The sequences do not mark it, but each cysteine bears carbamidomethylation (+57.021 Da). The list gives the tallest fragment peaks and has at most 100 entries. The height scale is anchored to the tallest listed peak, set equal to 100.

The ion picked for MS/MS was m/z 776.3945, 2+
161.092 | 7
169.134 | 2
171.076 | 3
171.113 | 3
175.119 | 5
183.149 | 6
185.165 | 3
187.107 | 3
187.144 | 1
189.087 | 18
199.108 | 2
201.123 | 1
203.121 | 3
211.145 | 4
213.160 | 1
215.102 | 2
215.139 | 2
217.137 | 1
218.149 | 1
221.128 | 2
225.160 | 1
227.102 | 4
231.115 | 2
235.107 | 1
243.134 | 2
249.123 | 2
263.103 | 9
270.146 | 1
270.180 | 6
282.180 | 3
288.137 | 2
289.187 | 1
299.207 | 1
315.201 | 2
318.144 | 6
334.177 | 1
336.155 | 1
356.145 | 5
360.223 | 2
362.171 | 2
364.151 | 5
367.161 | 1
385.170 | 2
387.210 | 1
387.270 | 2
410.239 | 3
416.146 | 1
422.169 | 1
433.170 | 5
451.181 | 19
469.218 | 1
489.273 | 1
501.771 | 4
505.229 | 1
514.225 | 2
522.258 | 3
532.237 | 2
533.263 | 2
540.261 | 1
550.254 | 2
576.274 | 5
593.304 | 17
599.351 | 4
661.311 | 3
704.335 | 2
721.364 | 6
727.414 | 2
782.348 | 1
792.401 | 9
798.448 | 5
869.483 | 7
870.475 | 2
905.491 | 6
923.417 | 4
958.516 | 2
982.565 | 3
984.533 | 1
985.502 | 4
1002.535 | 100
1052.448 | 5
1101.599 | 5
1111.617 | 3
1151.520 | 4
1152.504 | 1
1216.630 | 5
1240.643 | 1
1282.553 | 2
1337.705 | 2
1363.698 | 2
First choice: STFDVPLAQPGTYR, very high
PTMs: none
Chemical formula: C70H106N18O22
Intensity explained: 70%
Cleavages seen: 9 of 13
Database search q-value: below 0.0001
Protein: DUF4198 domain-containing protein (Rmet_5638, Q1LBH9)
Stretches of unproven order: S1-T2, P10-Y13
Fragment assignments: 175.119 y1, 593.304 y5, 721.364 y6, 792.401 y7, 905.491 y8, 1002.535 y9, 501.771 y9^2, 1101.599 y10, 1216.630 y11, 1363.698 y12, 189.087 b2, 336.155 b3, 451.181 b4, 550.254 b5, 576.274 y5-17, 704.335 y6-17, 984.533 y9-18, 985.502 y9-17, 171.076 b2-18, 318.144 b3-18, 433.170 b4-18, 532.237 b5-18, 161.092 a2, 522.258 a5, 183.149 int. PL-28, 187.107 int. DV-28, 211.145 int. PL, 215.102 int. DV, 221.128 int. TF-28, 231.115 int. TF-18, 235.107 int. FD-28, 249.123 int. TF, 263.103 int. FD, 282.180 int. PLA, 362.171 int. FDV, 364.151 int. TFD, 410.239 int. PLAQ
Further peaks fit a co-eluting peptide: IGVMVEFDGDEAAAK/2 at m/z 776.37, with 171.113 b2, 218.149 y2, 270.180 b3, 289.187 y3, 360.223 y4, 661.311 y7, 1052.448 y10, 1151.520 y11, 1282.553 y12

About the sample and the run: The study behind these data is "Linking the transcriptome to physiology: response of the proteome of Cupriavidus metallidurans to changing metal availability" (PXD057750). The biological material was derived from Cupriavidus metallidurans CH34. For digestion, trypsin was used. Tandem mass spectra were obtained on Orbitrap Exploris 480 by means of HCD fragmentation.